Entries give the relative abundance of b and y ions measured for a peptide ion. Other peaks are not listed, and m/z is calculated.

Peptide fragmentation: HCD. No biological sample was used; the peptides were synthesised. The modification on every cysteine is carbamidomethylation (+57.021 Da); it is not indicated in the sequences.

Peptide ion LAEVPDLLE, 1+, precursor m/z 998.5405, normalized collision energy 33
mass: 851.487; height: 4.00; assignment: b8 / mass: 738.403; height: 7.00; assignment: b7 / mass: 685.377; height: 7.00; assignment: y6 /
mass: 586.308; height: 100.00; assignment: y5 / mass: 510.292; height: 6.00; assignment: b5 / mass: 413.239; height: 17.00; assignment: b4 /
mass: 374.229; height: 6.00; assignment: y3 / mass: 314.171; height: 75.00; assignment: b3 / mass: 261.145; height: 7.00; assignment: y2 /
mass: 185.128; height: 37.01; assignment: b2

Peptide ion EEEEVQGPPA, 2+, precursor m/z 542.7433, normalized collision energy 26
mass: 898.379; height: 10.00; assignment: b8 / mass: 801.326; height: 42.99; assignment: b7 / mass: 744.305; height: 7.00; assignment: b6 /
mass: 616.246; height: 18.99; assignment: b5 / mass: 568.309; height: 11.00; assignment: y6 / mass: 517.178; height: 22.00; assignment: b4 /
mass: 469.241; height: 21.00; assignment: y5 / mass: 388.135; height: 12.00; assignment: b3 / mass: 341.182; height: 70.02; assignment: y4 /
mass: 284.160; height: 100.00; assignment: y3 / mass: 259.092; height: 30.00; assignment: b2 / mass: 187.108; height: 79.98; assignment: y2

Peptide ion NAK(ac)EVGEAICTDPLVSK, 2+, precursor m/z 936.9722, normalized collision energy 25
mass: 1639.800; height: 3.00; assignment: b15 / mass: 1517.752; height: 36.01; assignment: y14 / mass: 1388.709; height: 46.00; assignment: y13 /
mass: 1330.594; height: 7.00; assignment: b12 / mass: 1289.641; height: 100.00; assignment: y12 / mass: 1232.619; height: 18.99; assignment: y11 /
mass: 1215.567; height: 3.00; assignment: b11 / mass: 1103.577; height: 42.99; assignment: y10 / mass: 1032.539; height: 38.99; assignment: y9 /
mass: 954.489; height: 18.01; assignment: b9 / mass: 919.455; height: 60.99; assignment: y8 / mass: 844.432; height: 21.00; assignment: y15++ /
mass: 841.405; height: 18.99; assignment: b8 / mass: 770.368; height: 14.00; assignment: b7 / mass: 759.425; height: 9.00; assignment: y7 /
mass: 658.377; height: 9.00; assignment: y6 / mass: 641.325; height: 3.00; assignment: b6 / mass: 584.304; height: 31.01; assignment: b5 /
mass: 543.350; height: 42.99; assignment: y5 / mass: 485.235; height: 49.00; assignment: b4 / mass: 356.193; height: 50.00; assignment: b3 /
mass: 333.213; height: 10.00; assignment: y3 / mass: 234.145; height: 26.00; assignment: y2

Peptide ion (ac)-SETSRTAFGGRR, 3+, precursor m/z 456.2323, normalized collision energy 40
mass: 775.358; height: 3.00; assignment: b7 / mass: 764.416; height: 2.00; assignment: y7 / mass: 663.369; height: 2.00; assignment: y6 /
mass: 619.323; height: 2.00; assignment: y11++ / mass: 603.273; height: 3.00; assignment: b5 / mass: 596.789; height: 2.00; assignment: b11++ /
mass: 592.331; height: 5.00; assignment: y5 / mass: 554.802; height: 5.00; assignment: y10++ / mass: 504.278; height: 3.00; assignment: y9++ /
mass: 445.263; height: 12.00; assignment: y4 / mass: 388.242; height: 3.00; assignment: y3 / mass: 382.712; height: 14.00; assignment: y7++ /
mass: 360.140; height: 2.00; assignment: b3 / mass: 332.188; height: 9.00; assignment: y6++ / mass: 331.220; height: 1.00; assignment: y2 /
mass: 296.669; height: 11.00; assignment: y5++ / mass: 259.092; height: 2.00; assignment: b2 / mass: 223.135; height: 8.00; assignment: y4++ /
mass: 194.624; height: 3.00; assignment: y3++ / mass: 175.119; height: 100.00; assignment: y1 / mass: 130.050; height: 41.99; assignment: b1

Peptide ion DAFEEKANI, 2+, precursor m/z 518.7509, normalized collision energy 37
mass: 905.400; height: 6.06; assignment: b8 / mass: 850.430; height: 12.12; assignment: y7 / mass: 791.357; height: 21.22; assignment: b7 /
mass: 720.320; height: 42.43; assignment: b6 / mass: 703.362; height: 54.54; assignment: y6 / mass: 592.225; height: 9.09; assignment: b5 /
mass: 574.320; height: 63.62; assignment: y5 / mass: 463.182; height: 15.15; assignment: b4 / mass: 445.277; height: 63.62; assignment: y4 /
mass: 360.664; height: 9.09; assignment: b6++ / mass: 334.140; height: 27.27; assignment: b3 / mass: 317.182; height: 6.06; assignment: y3 /
mass: 246.145; height: 18.18; assignment: y2 / mass: 187.071; height: 100.00; assignment: b2 / mass: 132.102; height: 39.40; assignment: y1

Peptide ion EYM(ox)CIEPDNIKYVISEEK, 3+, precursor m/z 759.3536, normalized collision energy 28
mass: 1563.790; height: 1.00; assignment: y13 / mass: 1434.747; height: 8.00; assignment: y12 / mass: 995.541; height: 11.00; assignment: y8 /
mass: 992.474; height: 10.00; assignment: y16++ / mass: 918.956; height: 50.00; assignment: y15++ / mass: 867.446; height: 18.01; assignment: y7 /
mass: 838.941; height: 28.00; assignment: y14++ / mass: 782.399; height: 52.98; assignment: y13++ / mass: 717.877; height: 100.00; assignment: y12++ /
mass: 704.383; height: 7.00; assignment: y6 / mass: 669.351; height: 5.00; assignment: y11++ / mass: 611.838; height: 6.00; assignment: y10++ /
mass: 498.274; height: 3.00; assignment: y8++ / mass: 492.230; height: 10.00; assignment: y4 / mass: 440.149; height: 8.00; assignment: b3 /
mass: 293.113; height: 4.00; assignment: b2 / mass: 276.155; height: 12.00; assignment: y2 / mass: 147.113; height: 6.00; assignment: y1